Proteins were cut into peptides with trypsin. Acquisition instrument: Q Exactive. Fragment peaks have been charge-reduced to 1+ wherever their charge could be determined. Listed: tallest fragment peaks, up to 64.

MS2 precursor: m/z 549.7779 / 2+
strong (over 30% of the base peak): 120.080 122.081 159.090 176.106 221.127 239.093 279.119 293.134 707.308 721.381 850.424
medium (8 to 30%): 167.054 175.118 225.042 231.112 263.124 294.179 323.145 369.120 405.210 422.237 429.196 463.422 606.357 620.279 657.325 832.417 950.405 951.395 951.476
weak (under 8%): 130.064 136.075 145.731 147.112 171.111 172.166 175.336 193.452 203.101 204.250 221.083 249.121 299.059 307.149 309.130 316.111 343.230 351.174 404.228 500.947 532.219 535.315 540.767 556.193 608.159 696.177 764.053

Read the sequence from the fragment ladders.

The precursor m/z of 549.7779 at charge 2+ translates to a neutral mass of 1097.541 Da.

y ladder from the C-terminus, baseline water + proton = 19.018:
y1 147.112: +128.094 = K
y2 294.179: +147.067 = F
y3 422.237: +128.058 = Q
y4 535.315: +113.078 = L/I
y5 606.357: +71.042 = A
y6 721.381: +115.024 = D
y7 850.424: +129.043 = E
y8 951.476: +101.052 = T
Subtract the last y ion from the whole peptide (MH+): 147.07 = F

Spectrum assigned to FTEDAIQFK (calc. 1097.539 Da). Note that the steps do not separate L from I.

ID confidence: 99%
Peak labels: 147.112 is y1+, 294.179 is y2+, 422.237 is y3+, 535.315 is y4+, 606.357 is y5+, 721.381 is y6+, 850.424 is y7+, 951.476 is y8+, 249.121 is b2+, 404.228 is y3-H2O+, 405.210 is y3-NH3+, 832.417 is y7-H2O+, 231.112 is b2-H2O+, 221.127 is a2+, 540.767 is precursor-H2O++, 316.111 is internal-EDA, 429.196 is internal-EDAI, 120.080 is imm. F